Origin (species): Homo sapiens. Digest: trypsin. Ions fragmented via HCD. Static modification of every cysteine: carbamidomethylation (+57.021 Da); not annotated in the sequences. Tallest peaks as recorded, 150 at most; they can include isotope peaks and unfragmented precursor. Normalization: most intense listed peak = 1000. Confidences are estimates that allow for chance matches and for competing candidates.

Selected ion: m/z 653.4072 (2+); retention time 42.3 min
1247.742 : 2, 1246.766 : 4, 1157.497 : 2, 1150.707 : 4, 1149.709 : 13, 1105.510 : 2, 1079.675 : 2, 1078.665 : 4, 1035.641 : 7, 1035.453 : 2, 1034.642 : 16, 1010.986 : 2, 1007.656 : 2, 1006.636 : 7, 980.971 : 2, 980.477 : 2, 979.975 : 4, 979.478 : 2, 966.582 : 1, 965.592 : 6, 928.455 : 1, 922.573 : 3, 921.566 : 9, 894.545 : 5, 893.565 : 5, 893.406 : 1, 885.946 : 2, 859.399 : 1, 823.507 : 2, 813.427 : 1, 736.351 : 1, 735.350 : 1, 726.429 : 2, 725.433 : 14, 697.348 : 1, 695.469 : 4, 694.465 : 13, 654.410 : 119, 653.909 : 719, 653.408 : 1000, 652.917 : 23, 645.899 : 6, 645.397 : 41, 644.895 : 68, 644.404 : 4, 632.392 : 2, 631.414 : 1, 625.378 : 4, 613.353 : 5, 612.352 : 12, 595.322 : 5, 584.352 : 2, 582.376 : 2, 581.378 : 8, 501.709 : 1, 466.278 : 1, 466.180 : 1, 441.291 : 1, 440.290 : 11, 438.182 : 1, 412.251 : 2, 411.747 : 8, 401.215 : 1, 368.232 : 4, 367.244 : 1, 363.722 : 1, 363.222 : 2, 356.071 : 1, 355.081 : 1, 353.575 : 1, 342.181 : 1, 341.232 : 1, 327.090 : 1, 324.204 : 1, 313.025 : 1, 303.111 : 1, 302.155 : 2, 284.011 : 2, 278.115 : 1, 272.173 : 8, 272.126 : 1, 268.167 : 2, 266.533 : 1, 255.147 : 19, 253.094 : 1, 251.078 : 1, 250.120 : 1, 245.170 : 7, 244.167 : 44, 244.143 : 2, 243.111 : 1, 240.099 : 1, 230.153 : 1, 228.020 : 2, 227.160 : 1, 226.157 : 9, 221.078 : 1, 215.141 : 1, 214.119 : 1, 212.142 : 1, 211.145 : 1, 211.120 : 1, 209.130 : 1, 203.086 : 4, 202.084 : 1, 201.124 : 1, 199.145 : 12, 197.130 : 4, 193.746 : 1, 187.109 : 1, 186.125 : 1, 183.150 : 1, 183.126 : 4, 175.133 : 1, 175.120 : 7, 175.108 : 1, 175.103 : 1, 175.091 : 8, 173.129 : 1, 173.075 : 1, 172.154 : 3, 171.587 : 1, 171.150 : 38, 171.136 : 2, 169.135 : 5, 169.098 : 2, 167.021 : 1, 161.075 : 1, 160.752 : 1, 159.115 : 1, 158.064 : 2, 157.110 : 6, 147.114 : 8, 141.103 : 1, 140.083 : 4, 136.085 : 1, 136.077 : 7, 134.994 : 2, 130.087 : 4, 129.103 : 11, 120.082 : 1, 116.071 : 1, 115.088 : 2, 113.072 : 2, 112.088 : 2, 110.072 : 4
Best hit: RALAAQ(+0.98)LPVLPR
P(correct): 99%
Modifications: deamidation on Q6; Calculated mass: 1304.7929 Da; Precursor error: +5.4 ppm; Explained intensity: 87%; Bond coverage: 11 of 11; Source protein: Oxaloacetate tautomerase FAHD2A, mitochondrial (FAHD2A, Q96GK7); Taxon: Homo sapiens; Neutral mass: 1304.800 Da; Residues whose order the peaks leave open: none
Fragment annotation:
m/z 112.088: R-17 immonium
m/z 157.110: y1-18
m/z 169.135: internal-PV-28
m/z 175.120: y1
m/z 183.150: internal-LP-28
m/z 197.130: internal-PV
m/z 211.120: b2-17
m/z 211.145: internal-LP
m/z 255.147: y2-17
m/z 272.126: internal-AAQ(+0.98)
m/z 272.173: y2
m/z 324.204: b3-17
m/z 341.232: b3
m/z 363.222: b7^2
m/z 363.722: b7^2+i
m/z 367.244: y3-18
m/z 368.232: y3-17
m/z 411.747: b8^2
m/z 412.251: b8^2+i
m/z 466.278: b5-17
m/z 581.378: y5
m/z 582.376: y5+i
m/z 584.352: a6
m/z 595.322: b6-17
m/z 612.352: b6
m/z 613.353: b6+i
m/z 644.404: precursor-18^2
m/z 644.895: precursor-17^2
m/z 645.397: precursor-17^2+i
m/z 645.899: precursor-17^2+2i
m/z 653.408: precursor^2
m/z 653.909: precursor^2+i
m/z 654.410: precursor^2+2i
m/z 694.465: y6
m/z 695.469: y6+i
m/z 725.433: b7
m/z 823.507: y7
m/z 893.565: a9
m/z 894.545: y8
m/z 921.566: b9
m/z 922.573: b9+i
m/z 965.592: y9
m/z 1034.642: b10
m/z 1035.641: b10+i
m/z 1078.665: y10
m/z 1079.675: y10+i
m/z 1149.709: y11
m/z 1150.707: y11+i